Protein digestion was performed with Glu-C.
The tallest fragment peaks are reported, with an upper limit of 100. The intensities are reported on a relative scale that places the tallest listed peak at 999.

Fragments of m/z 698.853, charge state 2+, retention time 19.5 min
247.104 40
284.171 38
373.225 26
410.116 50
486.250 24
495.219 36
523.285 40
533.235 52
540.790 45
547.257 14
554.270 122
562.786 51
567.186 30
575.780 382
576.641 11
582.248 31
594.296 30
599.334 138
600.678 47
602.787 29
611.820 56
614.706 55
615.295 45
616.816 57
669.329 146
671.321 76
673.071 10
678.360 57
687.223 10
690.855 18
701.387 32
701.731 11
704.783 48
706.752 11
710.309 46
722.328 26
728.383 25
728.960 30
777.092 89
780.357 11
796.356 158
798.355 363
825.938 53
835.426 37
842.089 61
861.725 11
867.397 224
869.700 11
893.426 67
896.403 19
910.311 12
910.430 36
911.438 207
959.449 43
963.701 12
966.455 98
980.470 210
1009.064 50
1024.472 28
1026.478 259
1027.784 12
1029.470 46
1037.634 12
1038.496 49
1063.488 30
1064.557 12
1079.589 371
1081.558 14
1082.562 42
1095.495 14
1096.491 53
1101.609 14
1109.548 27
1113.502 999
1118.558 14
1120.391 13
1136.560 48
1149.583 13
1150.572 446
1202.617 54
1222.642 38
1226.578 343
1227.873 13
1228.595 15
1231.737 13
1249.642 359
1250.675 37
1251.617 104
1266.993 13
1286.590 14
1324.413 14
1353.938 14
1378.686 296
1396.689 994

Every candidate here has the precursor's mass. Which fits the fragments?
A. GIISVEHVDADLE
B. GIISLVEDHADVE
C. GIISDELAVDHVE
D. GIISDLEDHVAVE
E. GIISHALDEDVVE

D, which is GIISDLEDHVAVE. Compare the matched b and y ions: 7 for A, 6 for B, 11 for C, 13 for D and 6 for E.

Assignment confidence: confident
Labelled peaks:
  486.25 b5
  495.22 int LEDH
  575.78 b11++
  599.33 b6
  669.33 y6
  728.38 b7
  780.36 y7-H2O
  798.36 y7
  893.43 y8-H2O
  911.44 y8
  980.47 b9
  1026.48 y9
  1095.50 y10-H2O
  1113.50 y10
  1150.57 b11
  1226.58 y11
  1249.64 b12
  1396.69 prec